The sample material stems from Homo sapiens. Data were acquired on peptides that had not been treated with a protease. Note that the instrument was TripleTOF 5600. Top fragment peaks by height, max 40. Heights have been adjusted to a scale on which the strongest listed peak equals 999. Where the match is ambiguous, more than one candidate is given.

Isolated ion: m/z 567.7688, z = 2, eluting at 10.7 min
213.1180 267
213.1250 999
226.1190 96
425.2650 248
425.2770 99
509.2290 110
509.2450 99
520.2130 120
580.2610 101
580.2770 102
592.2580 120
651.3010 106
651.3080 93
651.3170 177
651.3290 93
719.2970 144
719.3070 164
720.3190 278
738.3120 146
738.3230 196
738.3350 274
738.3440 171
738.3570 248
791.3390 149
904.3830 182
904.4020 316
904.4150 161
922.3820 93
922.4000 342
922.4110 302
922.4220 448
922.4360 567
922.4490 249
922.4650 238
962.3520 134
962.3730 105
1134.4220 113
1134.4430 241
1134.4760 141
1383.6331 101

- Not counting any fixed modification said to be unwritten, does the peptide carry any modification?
  Modifications to report: none.

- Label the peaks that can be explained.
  {"213.1250": "y2+", "226.1190": "PAG internal", "509.2290": "b6+", "580.2770": "b7+", "651.3080": "b8+", "720.3190": "b9-H2O+", "738.3440": "b9+", "904.4150": "b11-H2O+", "922.4220": "b11+", "922.4650": "y11+"}

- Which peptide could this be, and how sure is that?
  1. DPPAGAAASPSPP (confidence 99%)

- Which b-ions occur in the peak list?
  b6, b7, b8, b9 and b11.

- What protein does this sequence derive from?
  Polycystin-2 (PKD2, Q13563), residues 66 to 78.